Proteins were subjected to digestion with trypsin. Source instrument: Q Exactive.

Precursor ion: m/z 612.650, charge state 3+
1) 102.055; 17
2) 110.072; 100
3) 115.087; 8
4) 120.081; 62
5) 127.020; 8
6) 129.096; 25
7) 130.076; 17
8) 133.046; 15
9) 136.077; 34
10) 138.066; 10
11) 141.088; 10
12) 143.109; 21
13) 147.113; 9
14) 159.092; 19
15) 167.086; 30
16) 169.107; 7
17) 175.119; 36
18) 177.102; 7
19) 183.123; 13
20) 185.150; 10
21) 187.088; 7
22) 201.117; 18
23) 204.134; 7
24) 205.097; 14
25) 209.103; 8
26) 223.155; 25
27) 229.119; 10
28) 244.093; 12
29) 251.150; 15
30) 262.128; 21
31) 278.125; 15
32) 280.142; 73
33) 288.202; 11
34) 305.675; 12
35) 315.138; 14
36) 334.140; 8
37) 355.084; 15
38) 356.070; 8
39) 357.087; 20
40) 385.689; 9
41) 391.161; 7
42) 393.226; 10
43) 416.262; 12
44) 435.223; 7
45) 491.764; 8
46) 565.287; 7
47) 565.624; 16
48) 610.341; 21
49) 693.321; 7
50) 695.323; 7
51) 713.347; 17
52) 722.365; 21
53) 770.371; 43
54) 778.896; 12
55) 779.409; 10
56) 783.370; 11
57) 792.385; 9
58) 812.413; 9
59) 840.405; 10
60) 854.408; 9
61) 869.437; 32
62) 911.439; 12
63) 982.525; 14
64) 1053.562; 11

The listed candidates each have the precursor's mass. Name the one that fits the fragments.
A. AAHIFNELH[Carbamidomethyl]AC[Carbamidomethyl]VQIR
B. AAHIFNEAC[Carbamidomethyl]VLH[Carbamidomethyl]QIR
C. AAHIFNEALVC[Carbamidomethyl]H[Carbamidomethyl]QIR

(C)

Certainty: 90%
Fragment matches: 102.055 imm(E), 110.072 imm(H), 115.087 a2, 120.081 imm(F), 175.119 y1, 209.103 int. AH, 223.155 int. HI-CO, 244.093 int. NE, 251.150 int. HI, 262.128 b3-H2O, 280.142 b3, 288.202 y2, 305.675 y4^2+, 385.689 y5^2+, 391.161 int. FNE, 393.226 b4, 416.262 y3, 435.223 y6^2+, 491.764 y7^2+, 565.287 y13^3+, 610.341 y4, 713.347 y11-H2O^2+, 722.365 y11^2+, 770.371 y5, 778.896 y12^2+, 783.370 b7, 854.408 b8, 869.437 y6, 982.525 y7, 1053.562 y8